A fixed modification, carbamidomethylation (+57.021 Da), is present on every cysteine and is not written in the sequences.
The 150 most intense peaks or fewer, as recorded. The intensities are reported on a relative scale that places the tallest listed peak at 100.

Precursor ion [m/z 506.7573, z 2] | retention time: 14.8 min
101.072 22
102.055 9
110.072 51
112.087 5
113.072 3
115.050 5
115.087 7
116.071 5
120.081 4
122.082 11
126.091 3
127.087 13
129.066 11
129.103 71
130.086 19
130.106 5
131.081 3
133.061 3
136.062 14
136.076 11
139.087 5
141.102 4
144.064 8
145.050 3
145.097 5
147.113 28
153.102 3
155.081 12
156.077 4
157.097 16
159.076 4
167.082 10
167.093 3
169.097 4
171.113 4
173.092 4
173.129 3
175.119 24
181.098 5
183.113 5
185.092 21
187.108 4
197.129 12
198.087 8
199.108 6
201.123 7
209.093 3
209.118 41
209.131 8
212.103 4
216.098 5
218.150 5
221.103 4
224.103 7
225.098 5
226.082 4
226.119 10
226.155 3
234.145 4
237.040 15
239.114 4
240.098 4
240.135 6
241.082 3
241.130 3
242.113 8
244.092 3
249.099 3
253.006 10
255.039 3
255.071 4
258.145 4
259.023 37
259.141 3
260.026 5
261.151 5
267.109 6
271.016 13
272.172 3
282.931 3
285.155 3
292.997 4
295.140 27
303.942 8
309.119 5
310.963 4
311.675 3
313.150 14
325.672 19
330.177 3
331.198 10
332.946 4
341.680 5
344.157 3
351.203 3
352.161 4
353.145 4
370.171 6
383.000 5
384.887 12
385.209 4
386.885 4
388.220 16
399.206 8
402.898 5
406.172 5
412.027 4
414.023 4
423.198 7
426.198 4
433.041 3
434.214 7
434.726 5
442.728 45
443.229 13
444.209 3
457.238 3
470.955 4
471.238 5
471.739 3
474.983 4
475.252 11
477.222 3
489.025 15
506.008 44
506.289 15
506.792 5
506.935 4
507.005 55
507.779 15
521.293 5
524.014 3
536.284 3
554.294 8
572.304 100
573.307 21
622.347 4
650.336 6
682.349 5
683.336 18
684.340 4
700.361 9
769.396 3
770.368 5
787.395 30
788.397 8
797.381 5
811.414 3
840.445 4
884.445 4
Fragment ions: 147.113 y1, 234.145 y2, 331.198 y3, 388.220 y4, 475.252 y5, 572.304 y6, 700.361 y7, 787.395 y8, 884.445 y9, 442.728 y9(2+), 471.238 y10(2+), 129.066 b2, 226.119 b3, 313.150 b4, 129.103 y1-H2O, 130.086 y1-NH3, 457.238 y5-H2O, 554.294 y6-H2O, 682.349 y7-H2O, 683.336 y7-NH3, 341.680 y7-H2O(2+), 770.368 y8-NH3, 434.214 y9-NH3(2+), 295.140 b4-H2O, 423.198 b5-H2O, 101.072 a2, 285.155 a4, 224.103 int. GPS-H2O, 242.113 int. GPS, 370.171 int. GPSQ, 426.198 int. PSGPS, 130.106 y1-H2O+i, 443.229 y9(2+)+i, 471.739 y10(2+)+i, 573.307 y6+i, 684.340 y7-NH3+i, 788.397 y8+i
Matches:
1. AGPSQPSGPSK | high, 99%
Modifications: none
Formula: C42H69N13O16
Matched intensity: 40%
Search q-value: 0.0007
Neutral mass: 1011.500 Da
Residues the ladder does not order: none

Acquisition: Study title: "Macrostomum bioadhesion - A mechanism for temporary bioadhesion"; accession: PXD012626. Taxonomy: Macrostomum lignano. Conditions of this sample: strain: DV1. Digest: trypsin. Instrument: Q Exactive, HCD.